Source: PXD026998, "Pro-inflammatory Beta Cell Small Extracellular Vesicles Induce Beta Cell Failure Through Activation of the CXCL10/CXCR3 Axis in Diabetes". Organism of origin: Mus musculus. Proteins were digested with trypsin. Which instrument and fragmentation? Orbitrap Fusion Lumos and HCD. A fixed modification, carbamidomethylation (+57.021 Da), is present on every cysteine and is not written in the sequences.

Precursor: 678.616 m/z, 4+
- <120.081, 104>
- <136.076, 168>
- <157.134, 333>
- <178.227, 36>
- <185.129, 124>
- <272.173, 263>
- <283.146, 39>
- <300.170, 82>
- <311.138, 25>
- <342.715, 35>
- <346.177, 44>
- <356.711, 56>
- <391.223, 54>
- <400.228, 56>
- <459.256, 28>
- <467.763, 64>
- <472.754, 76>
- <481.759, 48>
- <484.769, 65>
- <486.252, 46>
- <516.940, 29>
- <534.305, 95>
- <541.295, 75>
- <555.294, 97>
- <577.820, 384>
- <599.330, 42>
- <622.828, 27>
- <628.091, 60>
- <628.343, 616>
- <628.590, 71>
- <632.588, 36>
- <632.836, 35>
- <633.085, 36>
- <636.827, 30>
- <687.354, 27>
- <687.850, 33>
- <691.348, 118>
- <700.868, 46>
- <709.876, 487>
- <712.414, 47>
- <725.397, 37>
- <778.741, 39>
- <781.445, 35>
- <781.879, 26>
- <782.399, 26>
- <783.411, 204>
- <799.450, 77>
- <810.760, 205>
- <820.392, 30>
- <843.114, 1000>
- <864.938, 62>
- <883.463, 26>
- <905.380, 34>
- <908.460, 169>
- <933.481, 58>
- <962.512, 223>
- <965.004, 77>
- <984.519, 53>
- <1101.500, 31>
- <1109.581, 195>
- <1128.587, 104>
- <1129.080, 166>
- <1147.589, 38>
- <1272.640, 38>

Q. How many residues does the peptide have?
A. The peptide has 25 residues.

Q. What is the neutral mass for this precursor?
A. M = (m/z − 1.00728) × 4 = 2710.435 Da.

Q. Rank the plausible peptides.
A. ALPPGPHLLSYFYTSVSRPGLGEPR [0.99]

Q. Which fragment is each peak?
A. 843.114 = y23 3+; 628.343 = y6; 709.876 = y13 2+; 577.820 = y11 2+; 157.134 = a2; 272.173 = y2; 810.760 = y22 3+; 783.411 = y14 2+; 908.460 = y16 2+; 136.076 = Imm-Y; 185.129 = b2; 120.081 = Imm-F; 534.305 = y10 2+; 965.004 = y17 2+; 484.769 = y9 2+; 864.938 = y15 2+; 700.868 = y13-H2O 2+; 599.330 = int. PPGPHL; 283.146 = int. YF-CO; 725.397 = y7; 632.588 = y23 4+; 633.085 = y23 4+ M+2; 632.836 = y23 4+ M+1; 311.138 = int. YF